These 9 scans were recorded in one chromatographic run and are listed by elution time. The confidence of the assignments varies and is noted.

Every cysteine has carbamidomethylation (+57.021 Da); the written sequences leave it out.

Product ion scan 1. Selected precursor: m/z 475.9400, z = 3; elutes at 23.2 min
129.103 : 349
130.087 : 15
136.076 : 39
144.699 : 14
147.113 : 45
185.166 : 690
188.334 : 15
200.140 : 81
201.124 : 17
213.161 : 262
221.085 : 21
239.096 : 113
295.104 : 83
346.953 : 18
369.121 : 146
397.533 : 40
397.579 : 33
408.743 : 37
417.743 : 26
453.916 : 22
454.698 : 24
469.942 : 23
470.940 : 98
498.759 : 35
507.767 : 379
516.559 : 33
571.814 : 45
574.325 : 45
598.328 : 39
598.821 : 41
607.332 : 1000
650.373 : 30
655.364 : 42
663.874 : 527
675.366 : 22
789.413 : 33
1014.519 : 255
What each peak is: 147.113 -> y1 +K, 574.325 -> y5, 675.366 -> y6 +T, 789.413 -> y7 +N, 1014.519 -> y9 +PQ, 507.767 -> y9(2+), 571.814 -> y10(2+) +K, 607.332 -> y11(2+) +A, 663.874 -> y12(2+) +L, 213.161 -> b2 +VL, 129.103 -> y1-18, 130.087 -> y1-17, 498.759 -> y9-18(2+), 598.328 -> y11-18(2+), 598.821 -> y11-17(2+), 655.364 -> y12-17(2+), 417.743 -> b8-18(2+), 185.166 -> a2, 469.942 -> precursor-18(3+), 200.140 -> internal AK
Assignment: VLAKPQNTAEVQK, 90%
PTMs: none
Precursor error: -0.4 ppm
Measured neutral mass: 1424.798 Da
Order not shown by the fragments: P5-Q6, A9-Q12

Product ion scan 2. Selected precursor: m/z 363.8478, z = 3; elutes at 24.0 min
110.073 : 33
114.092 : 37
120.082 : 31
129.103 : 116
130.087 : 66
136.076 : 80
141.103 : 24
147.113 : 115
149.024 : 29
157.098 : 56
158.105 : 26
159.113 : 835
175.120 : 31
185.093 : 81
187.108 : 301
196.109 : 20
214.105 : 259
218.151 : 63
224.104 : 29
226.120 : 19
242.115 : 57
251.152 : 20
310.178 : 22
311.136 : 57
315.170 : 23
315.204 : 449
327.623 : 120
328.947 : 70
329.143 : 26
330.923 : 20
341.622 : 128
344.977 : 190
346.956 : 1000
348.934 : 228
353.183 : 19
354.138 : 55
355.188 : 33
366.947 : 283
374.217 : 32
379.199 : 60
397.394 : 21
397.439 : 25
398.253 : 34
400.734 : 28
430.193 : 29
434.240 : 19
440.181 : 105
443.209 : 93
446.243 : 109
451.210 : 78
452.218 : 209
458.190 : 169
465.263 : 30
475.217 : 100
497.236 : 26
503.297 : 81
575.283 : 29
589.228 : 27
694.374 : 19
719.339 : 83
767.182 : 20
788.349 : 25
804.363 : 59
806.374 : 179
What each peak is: 147.113 -> y1 +K, 218.151 -> y2 +A, 315.204 -> y3 +P, 158.105 -> y3(2+), 446.243 -> y4 +M, 575.283 -> y5 +E, 719.339 -> y7 +GS, 806.374 -> y8 +S, 452.218 -> y9(2+) +P, 187.108 -> b2 +SV, 129.103 -> y1-18, 130.087 -> y1-17, 443.209 -> y9-18(2+), 353.183 -> b4-18, 497.236 -> b6-18, 159.113 -> a2, 224.104 -> internal PSG-18, 242.115 -> internal PSG, 458.190 -> internal PSGSE, 589.228 -> internal PSGSEM
Assignment: SVPSGSEMPAK, 99%
PTMs: none
Precursor error: +4.0 ppm
Measured neutral mass: 1088.522 Da
Order not shown by the fragments: S1-V2, G5-S6

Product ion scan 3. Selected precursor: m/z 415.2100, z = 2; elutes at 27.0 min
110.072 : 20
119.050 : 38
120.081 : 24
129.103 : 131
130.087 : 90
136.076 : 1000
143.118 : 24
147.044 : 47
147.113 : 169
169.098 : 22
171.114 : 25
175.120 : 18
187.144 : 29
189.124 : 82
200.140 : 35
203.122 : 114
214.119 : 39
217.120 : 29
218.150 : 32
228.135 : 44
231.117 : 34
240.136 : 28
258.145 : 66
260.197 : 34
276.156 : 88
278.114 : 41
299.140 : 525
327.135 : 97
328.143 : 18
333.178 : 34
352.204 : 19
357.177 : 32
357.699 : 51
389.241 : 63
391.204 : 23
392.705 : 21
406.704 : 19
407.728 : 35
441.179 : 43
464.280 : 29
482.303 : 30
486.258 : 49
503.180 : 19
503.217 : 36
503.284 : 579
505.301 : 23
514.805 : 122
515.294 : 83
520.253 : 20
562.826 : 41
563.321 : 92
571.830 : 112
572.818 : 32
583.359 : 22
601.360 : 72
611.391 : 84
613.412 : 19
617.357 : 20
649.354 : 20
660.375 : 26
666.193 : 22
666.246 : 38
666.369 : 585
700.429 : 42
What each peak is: 147.113 -> y1 +K, 276.156 -> y2 +E, 389.241 -> y3 +L, 503.284 -> y4 +N, 327.135 -> b2 +YY, 441.179 -> b3 +N, 129.103 -> y1-18, 130.087 -> y1-17, 258.145 -> y2-18, 486.258 -> y4-17, 299.140 -> a2, 200.140 -> internal NL-28, 228.135 -> internal NL, 278.114 -> internal YN, 357.177 -> internal NLE, 136.076 -> imm(Y)
Assignment: YYNLEK, 85%; alternatively none of these, 15%
PTMs: none
Precursor error: +4.4 ppm
Measured neutral mass: 828.405 Da
Order not shown by the fragments: none

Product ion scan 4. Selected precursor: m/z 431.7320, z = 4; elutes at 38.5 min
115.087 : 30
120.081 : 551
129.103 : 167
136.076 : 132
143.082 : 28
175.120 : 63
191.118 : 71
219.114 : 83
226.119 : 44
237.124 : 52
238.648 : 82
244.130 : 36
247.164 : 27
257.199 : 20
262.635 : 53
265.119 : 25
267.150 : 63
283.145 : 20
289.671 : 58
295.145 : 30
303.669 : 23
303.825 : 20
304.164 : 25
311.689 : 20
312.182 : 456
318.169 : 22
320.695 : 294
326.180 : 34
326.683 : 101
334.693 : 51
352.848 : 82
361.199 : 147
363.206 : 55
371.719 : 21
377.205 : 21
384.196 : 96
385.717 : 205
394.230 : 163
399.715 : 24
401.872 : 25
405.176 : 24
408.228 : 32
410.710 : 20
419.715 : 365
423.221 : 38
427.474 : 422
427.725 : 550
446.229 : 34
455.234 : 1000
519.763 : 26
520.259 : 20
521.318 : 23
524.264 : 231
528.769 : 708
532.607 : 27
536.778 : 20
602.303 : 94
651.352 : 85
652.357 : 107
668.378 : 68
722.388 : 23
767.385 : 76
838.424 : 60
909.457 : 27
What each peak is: 175.120 -> y1 +R, 361.199 -> y2 +W, 524.264 -> y3 +Y, 262.635 -> y3(2+), 652.357 -> y4 +K, 326.683 -> y4(2+), 767.385 -> y5 +D, 384.196 -> y5(2+), 838.424 -> y6 +A, 419.715 -> y6(2+), 909.457 -> y7 +A, 455.234 -> y7(2+), 303.825 -> y7(3+), 528.769 -> y8(2+) +F, 352.848 -> y8(3+), 602.303 -> y9(2+) +F, 401.872 -> y9(3+), 532.607 -> y12(3+) +KTY, 257.199 -> b2 +KK, 129.103 -> b2(2+), 668.378 -> b5 +TYF, 334.693 -> b5(2+), 408.228 -> b6(2+) +F, 536.778 -> b9(2+) +AAD, 318.169 -> y4-17(2+), 410.710 -> y6-18(2+), 446.229 -> y7-18(2+), 519.763 -> y8-18(2+), 520.259 -> y8-17(2+), 651.352 -> b5-17, 326.180 -> b5-17(2+), 399.715 -> b6-17(2+), 427.474 -> precursor-17(4+), 115.087 -> internal AA-28, 143.082 -> internal AA, 191.118 -> internal FA-28, 219.114 -> internal FA, 237.124 -> internal TY-28, 244.130 -> internal DK, 265.119 -> internal TY, 267.150 -> internal FF-28, 295.145 -> internal FF, 405.176 -> internal FAAD, 120.081 -> imm(F), 136.076 -> imm(Y), 427.725 -> precursor-17(4+) M+1
Assignment: KKTYFFAADKYWR, 99%
PTMs: none
Precursor error: +6.2 ppm
Measured neutral mass: 1722.899 Da
Order not shown by the fragments: T3-Y4

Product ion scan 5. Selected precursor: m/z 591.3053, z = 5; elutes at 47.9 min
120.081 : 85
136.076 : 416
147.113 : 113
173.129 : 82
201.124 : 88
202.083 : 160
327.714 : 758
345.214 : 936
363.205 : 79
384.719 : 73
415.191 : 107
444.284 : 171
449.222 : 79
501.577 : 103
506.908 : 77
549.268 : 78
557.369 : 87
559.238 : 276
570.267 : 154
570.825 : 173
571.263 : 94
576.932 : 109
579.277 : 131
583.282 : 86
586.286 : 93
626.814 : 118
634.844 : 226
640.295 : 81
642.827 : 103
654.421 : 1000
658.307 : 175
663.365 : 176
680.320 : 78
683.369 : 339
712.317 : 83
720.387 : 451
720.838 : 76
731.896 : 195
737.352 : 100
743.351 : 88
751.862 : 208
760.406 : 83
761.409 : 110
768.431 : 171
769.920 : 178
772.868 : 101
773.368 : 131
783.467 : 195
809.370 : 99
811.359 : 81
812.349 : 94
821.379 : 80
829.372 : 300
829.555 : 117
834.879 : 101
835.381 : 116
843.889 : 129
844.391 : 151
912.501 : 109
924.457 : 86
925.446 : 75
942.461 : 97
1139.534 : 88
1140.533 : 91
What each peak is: 147.113 -> y1 +K, 345.214 -> y3 +PT, 444.284 -> y4 +V, 557.369 -> y5 +L, 654.421 -> y6 +P, 327.714 -> y6(2+), 783.467 -> y7 +E, 912.501 -> y8 +E, 634.844 -> y12(2+), 683.369 -> y13(2+) +P, 731.896 -> y14(2+) +P, 760.406 -> y15(2+) +G, 201.124 -> b2 +LS, 559.238 -> b5 +QDD, 658.307 -> b6 +V, 829.372 -> b8 +NG, 942.461 -> b9 +I, 640.295 -> b6-18, 811.359 -> b8-18, 812.349 -> b8-17, 1139.534 -> b11-18, 173.129 -> a2, 363.205 -> internal PPPA, 136.076 -> imm(Y), 1140.533 -> b11-18 M+1
Assignment: LSQDDVNGIQSLYGPPPASTEEPLVPTK, 99%
PTMs: none
Precursor error: +4.6 ppm
Measured neutral mass: 2951.490 Da
Order not shown by the fragments: L1-S2, Q3-D5, N7-G8, Q10-Y13, P17-T20, P26-T27

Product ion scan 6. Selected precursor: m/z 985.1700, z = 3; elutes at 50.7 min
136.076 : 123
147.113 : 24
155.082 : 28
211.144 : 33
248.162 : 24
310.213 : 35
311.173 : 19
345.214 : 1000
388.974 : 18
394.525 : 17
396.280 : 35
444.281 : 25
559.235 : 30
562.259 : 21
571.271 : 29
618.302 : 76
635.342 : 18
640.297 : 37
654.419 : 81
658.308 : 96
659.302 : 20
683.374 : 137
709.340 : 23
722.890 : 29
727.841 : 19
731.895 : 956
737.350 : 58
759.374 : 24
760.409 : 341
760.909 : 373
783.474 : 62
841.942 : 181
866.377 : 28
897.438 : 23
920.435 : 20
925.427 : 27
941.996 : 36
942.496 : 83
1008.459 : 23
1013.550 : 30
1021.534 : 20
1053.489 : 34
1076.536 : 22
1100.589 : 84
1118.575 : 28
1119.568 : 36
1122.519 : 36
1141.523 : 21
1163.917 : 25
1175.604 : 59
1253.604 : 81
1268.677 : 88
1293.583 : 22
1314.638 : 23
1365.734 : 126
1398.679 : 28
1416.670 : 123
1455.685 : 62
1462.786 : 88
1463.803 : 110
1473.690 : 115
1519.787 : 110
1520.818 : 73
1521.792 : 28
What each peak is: 147.113 -> y1 +K, 248.162 -> y2 +T, 345.214 -> y3 +P, 444.281 -> y4 +V, 654.419 -> y6 +PL, 783.474 -> y7 +E, 1013.550 -> y9 +TE, 1100.589 -> y10 +S, 1268.677 -> y12 +PA, 1365.734 -> y13 +P, 683.374 -> y13(2+), 1462.786 -> y14 +P, 731.895 -> y14(2+), 760.409 -> y15(2+) +G, 841.942 -> y16(2+) +Y, 941.996 -> y18(2+) +SL, 559.235 -> b5, 658.308 -> b6 +V, 722.890 -> y14-18(2+), 311.173 -> b3-18, 640.297 -> b6-18, 925.427 -> b9-18, 1053.489 -> b10-18, 1253.604 -> b12-18, 1416.670 -> b13-18, 1473.690 -> b14-18, 155.082 -> internal GP, 211.144 -> internal PL, 310.213 -> internal PLV, 136.076 -> imm(Y), 760.909 -> y15(2+) M+1
Assignment: LSQDDVN(deam)GIQSLYGPPPASTEEPLVPTK, 70%; alternatively LSQDDVNGIQSLYGPPPASTEEPLVPTK via the M+1 peak, 15%; alternatively LSQDDVNGIQ(deam)SLYGPPPASTEEPLVPTK, 10%
Measured neutral mass: 2952.488 Da

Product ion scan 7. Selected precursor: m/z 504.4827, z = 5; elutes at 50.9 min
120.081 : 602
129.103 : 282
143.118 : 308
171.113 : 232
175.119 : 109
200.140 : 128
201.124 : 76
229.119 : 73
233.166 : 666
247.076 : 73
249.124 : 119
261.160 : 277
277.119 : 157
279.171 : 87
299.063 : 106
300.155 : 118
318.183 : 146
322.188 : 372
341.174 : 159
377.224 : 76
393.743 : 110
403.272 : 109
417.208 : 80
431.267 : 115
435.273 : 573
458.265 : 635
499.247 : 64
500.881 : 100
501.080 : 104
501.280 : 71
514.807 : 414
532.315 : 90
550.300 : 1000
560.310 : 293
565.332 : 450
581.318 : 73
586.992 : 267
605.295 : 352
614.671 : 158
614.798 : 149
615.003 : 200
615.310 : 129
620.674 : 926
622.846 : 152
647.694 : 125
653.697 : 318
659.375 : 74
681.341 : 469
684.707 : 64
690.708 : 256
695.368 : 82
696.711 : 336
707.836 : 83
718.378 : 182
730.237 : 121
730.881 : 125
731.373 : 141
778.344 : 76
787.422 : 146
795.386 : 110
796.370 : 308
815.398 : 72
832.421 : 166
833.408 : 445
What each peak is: 175.119 -> y1 +R, 393.743 -> y6(2+), 458.265 -> y7(2+) +E, 514.807 -> y8(2+) +L, 565.332 -> y9(2+) +T, 377.224 -> y9(3+), 622.846 -> y10(2+) +D, 730.881 -> y12(2+) +DT, 787.422 -> y13(2+) +L, 586.992 -> y15(3+) +GK, 620.674 -> y16(3+) +T, 653.697 -> y17(3+) +V, 696.711 -> y18(3+) +E, 261.160 -> b2 +FL, 318.183 -> b3 +G, 431.267 -> b4 +L, 560.310 -> b5 +E, 659.375 -> b6 +V, 695.368 -> b13(2+), 233.166 -> a2, 403.272 -> a4, 532.315 -> a5, 500.881 -> precursor-18(5+), 501.080 -> precursor-17(5+), 143.118 -> internal LG-28, 171.113 -> internal LG, 201.124 -> internal VT, 229.119 -> internal EV, 300.155 -> internal GLE, 120.081 -> imm(F), 501.280 -> precursor-17(5+) M+1
Assignment: FLGLEVTGKLDTDTLEVMRKPR, 99%
PTMs: none
Precursor error: +5.8 ppm
Measured neutral mass: 2517.377 Da
Order not shown by the fragments: F1-L2, G8-K9, D11-T12, V17-P21

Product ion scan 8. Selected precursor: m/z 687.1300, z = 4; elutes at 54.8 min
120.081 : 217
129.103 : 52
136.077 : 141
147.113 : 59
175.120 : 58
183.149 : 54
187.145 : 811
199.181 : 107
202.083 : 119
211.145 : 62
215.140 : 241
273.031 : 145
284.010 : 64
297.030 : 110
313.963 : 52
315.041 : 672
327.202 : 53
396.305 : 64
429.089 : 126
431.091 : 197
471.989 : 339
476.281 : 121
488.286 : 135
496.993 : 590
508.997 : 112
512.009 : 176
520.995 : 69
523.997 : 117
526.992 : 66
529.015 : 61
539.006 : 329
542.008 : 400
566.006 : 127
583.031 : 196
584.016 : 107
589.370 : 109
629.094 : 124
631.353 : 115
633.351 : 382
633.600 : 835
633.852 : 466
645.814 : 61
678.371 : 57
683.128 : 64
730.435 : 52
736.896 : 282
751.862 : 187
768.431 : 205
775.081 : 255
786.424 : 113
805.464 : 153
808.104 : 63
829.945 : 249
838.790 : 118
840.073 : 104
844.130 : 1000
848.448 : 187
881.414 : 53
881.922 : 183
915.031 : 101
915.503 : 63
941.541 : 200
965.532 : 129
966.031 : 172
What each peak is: 147.113 -> y1 +K, 631.353 -> y5, 730.435 -> y6 +V, 736.896 -> y13(2+), 786.424 -> y14(2+) +V, 829.945 -> y15(2+) +S, 965.532 -> y18(2+) +TGL, 215.140 -> b2 +TI, 129.103 -> y1-18, 187.145 -> a2, 120.081 -> imm(F), 136.077 -> imm(Y), 966.031 -> y18(2+) M+1
Assignment: TIPLYN(deam)LTGLSVSNGKDQLVVFHTK, 80%; alternatively TIPLYNLTGLSVSNGKDQLVVFHTK via the M+1 peak, 5%
Deamidation and a 13C precursor both add about 1 Da.
Measured neutral mass: 2744.491 Da

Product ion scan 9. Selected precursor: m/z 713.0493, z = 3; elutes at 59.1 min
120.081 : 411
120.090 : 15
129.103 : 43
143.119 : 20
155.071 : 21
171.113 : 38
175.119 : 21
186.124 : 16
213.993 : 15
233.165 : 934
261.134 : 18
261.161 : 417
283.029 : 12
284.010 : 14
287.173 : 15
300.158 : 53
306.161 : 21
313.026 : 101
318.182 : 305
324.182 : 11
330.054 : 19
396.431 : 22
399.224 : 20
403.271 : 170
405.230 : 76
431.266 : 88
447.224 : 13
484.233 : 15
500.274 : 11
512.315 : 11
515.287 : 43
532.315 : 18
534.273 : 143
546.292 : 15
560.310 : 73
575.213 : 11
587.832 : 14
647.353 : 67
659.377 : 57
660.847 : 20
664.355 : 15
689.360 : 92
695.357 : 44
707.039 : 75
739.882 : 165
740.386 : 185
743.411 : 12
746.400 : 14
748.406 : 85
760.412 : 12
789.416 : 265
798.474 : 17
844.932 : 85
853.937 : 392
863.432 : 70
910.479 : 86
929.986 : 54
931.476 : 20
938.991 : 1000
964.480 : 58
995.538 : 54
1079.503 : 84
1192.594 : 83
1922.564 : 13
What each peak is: 175.119 -> y1 +R, 306.161 -> y2 +M, 405.230 -> y3 +V, 534.273 -> y4 +E, 647.353 -> y5 +L, 324.182 -> y5(2+), 748.406 -> y6 +T, 863.432 -> y7 +D, 964.480 -> y8 +T, 1079.503 -> y9 +D, 1192.594 -> y10 +L, 660.847 -> y11(2+) +K, 689.360 -> y12(2+) +G, 739.882 -> y13(2+) +T, 789.416 -> y14(2+) +V, 853.937 -> y15(2+) +E, 910.479 -> y16(2+) +L, 938.991 -> y17(2+) +G, 995.538 -> y18(2+) +L, 261.161 -> b2 +FL, 318.182 -> b3 +G, 431.266 -> b4 +L, 560.310 -> b5 +E, 659.377 -> b6 +V, 844.932 -> y15-18(2+), 929.986 -> y17-18(2+), 233.165 -> a2, 403.271 -> a4, 532.315 -> a5, 707.039 -> precursor-18(3+), 143.119 -> internal LG-28, 171.113 -> internal LG, 186.124 -> internal GK, 287.173 -> internal TGK, 300.158 -> internal GLE, 399.224 -> internal GLEV, 120.081 -> imm(F), 740.386 -> y13(2+) M+1
Assignment: FLGLEVTGKLDTDTLEVMR, 99%
PTMs: none
Precursor error: +5.8 ppm
Measured neutral mass: 2136.126 Da
Order not shown by the fragments: none

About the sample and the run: The sample is from Homo sapiens. Cleavage enzyme: trypsin. The technique used to fragment the peptides was HCD.